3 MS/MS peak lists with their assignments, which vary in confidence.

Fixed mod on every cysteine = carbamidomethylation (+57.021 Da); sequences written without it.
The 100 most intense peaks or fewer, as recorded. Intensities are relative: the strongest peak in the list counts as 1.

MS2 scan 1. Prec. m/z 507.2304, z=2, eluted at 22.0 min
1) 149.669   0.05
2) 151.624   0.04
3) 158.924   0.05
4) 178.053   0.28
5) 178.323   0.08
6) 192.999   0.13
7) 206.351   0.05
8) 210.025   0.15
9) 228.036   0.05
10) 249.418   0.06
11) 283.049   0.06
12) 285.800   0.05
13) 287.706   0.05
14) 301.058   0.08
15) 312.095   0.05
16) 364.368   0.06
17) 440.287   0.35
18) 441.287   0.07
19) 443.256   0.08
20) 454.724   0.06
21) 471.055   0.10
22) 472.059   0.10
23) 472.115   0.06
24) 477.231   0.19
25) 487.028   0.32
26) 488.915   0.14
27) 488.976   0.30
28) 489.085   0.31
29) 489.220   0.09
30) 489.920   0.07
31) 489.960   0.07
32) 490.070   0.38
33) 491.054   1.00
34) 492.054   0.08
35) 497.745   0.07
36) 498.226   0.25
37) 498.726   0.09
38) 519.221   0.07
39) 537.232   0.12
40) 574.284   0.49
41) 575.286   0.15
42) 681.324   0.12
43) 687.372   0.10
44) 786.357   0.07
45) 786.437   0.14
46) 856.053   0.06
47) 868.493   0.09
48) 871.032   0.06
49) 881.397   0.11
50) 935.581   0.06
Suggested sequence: SGSTGFGTSVN
Confidence in the match: 70%
Not ruled out: none
Interpreted peaks: y(5) (477.231); y(7) (681.324); b(6) (537.232); b(10) (881.397); b(6)-H2O (519.221); precursor-H2O²⁺ (498.226); precursor-H2O²⁺ 13C (498.726)

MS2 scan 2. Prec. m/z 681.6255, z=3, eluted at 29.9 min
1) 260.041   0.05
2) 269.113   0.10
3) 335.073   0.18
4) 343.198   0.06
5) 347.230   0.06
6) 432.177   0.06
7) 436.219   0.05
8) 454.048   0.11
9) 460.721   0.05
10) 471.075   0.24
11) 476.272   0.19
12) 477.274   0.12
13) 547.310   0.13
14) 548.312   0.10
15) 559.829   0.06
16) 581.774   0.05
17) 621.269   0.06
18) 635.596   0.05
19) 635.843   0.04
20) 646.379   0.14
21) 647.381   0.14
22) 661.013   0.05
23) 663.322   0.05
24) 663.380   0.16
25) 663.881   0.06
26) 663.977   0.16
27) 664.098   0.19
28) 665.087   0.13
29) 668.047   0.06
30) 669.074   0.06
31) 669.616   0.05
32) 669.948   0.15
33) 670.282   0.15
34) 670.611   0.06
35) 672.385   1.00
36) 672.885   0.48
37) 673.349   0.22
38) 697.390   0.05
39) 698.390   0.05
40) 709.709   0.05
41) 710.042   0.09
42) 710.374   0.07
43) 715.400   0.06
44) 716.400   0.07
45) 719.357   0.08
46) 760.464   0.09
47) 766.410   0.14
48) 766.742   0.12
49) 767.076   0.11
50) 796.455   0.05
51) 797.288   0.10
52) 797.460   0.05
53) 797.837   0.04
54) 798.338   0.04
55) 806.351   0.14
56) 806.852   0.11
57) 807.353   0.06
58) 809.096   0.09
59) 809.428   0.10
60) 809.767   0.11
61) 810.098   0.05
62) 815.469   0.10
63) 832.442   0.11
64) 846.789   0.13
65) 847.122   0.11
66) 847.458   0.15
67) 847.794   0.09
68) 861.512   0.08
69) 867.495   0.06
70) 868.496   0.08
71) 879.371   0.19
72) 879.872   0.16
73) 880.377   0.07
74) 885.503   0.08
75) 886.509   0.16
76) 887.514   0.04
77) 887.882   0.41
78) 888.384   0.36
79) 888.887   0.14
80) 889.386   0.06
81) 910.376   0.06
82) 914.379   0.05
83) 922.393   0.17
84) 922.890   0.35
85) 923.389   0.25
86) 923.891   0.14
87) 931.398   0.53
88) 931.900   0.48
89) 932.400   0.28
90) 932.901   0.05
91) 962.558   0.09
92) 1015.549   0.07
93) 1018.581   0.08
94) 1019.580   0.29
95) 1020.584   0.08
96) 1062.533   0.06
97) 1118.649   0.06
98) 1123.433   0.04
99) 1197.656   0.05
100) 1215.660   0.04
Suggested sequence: GNWHPSQLNQDNGYYSY
Confidence in the match: 99%
Not ruled out: none
Modifications: none; Molecular formula: C91H119N25O30; Calculated mass: 2041.8555 Da; Intensity explained: 34%; Species: Staphylococcus aureus; Specificity: one end was not made by the enzyme; Order taken from the database: G1-L8, N9-Q10, D11-Y14
Interpreted peaks: y(2) (269.113); y(3) (432.177); y(9) (1123.433); b(8)²⁺ (460.721); b(10)²⁺ (581.774); b(14)²⁺ (806.351); b(15)²⁺ (887.882); b(16)²⁺ (931.398); b(14)-NH3²⁺ (797.837); b(15)-NH3²⁺ (879.371); b(16)-H2O²⁺ (922.393); b(16)-NH3²⁺ (922.890); b(14)-NH3²⁺ 13C (798.338); b(14)²⁺ 13C (806.852); b(14)²⁺ 13C2 (807.353); b(15)-NH3²⁺ 13C (879.872); b(15)-NH3²⁺ 13C2 (880.377); b(15)²⁺ 13C (888.384); b(15)²⁺ 13C2 (888.887); b(15)²⁺ 13C3 (889.386); b(16)-NH3²⁺ 13C (923.389); b(16)-NH3²⁺ 13C2 (923.891); b(16)²⁺ 13C (931.900); b(16)²⁺ 13C2 (932.400); b(16)²⁺ 13C3 (932.901)

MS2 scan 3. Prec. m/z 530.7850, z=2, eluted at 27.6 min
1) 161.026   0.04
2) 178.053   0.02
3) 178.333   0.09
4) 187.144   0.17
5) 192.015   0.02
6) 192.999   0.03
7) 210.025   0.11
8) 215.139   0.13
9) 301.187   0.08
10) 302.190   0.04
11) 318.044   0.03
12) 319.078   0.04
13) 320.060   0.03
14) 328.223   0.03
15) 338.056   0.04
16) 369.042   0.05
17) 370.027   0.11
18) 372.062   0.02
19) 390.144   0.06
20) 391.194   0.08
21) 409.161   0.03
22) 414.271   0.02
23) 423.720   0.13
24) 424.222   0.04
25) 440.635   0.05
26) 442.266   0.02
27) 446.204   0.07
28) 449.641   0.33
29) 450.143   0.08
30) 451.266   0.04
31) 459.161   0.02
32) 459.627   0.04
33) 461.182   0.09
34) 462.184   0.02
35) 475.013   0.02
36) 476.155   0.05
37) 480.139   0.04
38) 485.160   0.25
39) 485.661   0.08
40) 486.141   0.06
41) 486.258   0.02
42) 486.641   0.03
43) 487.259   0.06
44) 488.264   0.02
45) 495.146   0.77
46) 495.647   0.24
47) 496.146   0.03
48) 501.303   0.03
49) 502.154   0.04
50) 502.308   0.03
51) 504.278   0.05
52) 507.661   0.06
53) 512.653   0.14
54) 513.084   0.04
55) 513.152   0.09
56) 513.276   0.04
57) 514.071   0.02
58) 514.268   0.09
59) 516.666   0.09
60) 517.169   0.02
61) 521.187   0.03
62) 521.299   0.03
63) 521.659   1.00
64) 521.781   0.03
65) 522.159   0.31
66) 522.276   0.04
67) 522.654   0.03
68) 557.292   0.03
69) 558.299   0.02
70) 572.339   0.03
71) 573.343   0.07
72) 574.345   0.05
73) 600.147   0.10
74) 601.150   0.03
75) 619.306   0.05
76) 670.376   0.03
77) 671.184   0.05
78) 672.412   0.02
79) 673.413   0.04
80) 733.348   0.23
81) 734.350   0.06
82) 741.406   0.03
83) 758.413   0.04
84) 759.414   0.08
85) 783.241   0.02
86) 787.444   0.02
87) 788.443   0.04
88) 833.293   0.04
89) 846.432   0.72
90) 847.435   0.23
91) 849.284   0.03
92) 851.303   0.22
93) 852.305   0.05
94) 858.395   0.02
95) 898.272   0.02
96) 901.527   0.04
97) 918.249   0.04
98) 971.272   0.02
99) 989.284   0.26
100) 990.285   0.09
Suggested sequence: TIINDITDR
Confidence in the match: 98%
Not ruled out: none
Modifications: none; Molecular formula: C44H77N13O17; Calculated mass: 1059.5560 Da; Intensity explained: 24%; Species: Staphylococcus aureus; Specificity: one end was not made by the enzyme; Order taken from the database: T1-I2, T7-R9
Interpreted peaks: y(3) (391.194); y(4) (504.278); y(5) (619.306); y(6) (733.348); y(7) (846.432); y(7)²⁺ (423.720); b(2) (215.139); b(3) (328.223); b(4) (442.266); b(5) (557.292); b(6) (670.376); a(2) (187.144); a(4) (414.271); precursor-H2O²⁺ (521.781); precursor-NH3²⁺ (522.276); y(7)²⁺ 13C (424.222); b(5) 13C (558.299); y(6) 13C (734.350); y(7) 13C (847.435)

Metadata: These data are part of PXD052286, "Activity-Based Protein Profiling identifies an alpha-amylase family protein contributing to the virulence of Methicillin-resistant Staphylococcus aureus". The sample was taken from Staphylococcus aureus. The sample was digested using trypsin. The mass spectrometer used was LTQ Orbitrap, with CID as the fragmentation method.